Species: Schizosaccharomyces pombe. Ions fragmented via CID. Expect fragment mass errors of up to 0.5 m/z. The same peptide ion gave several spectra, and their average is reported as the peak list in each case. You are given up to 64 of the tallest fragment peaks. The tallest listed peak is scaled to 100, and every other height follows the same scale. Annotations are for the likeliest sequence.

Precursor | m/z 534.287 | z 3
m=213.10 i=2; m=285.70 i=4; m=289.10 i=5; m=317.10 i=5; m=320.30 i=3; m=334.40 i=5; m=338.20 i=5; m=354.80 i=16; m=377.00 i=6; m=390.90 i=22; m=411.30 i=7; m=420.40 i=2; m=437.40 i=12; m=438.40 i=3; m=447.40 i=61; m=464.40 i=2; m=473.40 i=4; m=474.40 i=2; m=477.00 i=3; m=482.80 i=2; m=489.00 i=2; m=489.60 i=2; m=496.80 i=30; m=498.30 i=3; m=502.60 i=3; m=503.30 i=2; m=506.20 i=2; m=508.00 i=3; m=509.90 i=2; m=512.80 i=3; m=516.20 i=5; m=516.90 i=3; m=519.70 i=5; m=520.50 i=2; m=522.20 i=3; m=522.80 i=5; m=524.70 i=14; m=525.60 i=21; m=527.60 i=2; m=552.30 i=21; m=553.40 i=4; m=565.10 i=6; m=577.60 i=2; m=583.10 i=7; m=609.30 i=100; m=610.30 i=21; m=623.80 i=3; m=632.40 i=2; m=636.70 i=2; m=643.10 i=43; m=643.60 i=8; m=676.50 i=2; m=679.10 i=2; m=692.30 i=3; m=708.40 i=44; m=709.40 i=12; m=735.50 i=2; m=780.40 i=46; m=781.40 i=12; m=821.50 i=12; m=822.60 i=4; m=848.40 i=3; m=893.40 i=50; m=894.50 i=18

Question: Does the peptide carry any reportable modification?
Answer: Modifications to report: none.

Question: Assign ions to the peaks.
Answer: 780.40 -> y7; 390.90 -> y7(2+); 893.40 -> y8; 447.40 -> y8(2+); 496.80 -> y9(2+); 338.20 -> b3; 609.30 -> b6; 708.40 -> b7; 354.80 -> b7(2+); 821.50 -> b8; 411.30 -> b8(2+); 610.30 -> b6 iso1; 709.40 -> b7 iso1; 781.40 -> y7 iso1; 822.60 -> b8 iso1; 894.50 -> y8 iso1

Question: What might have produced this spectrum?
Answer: LHSGDVVIMTGTSRK
Match confidence: secure
Other possibilities: none close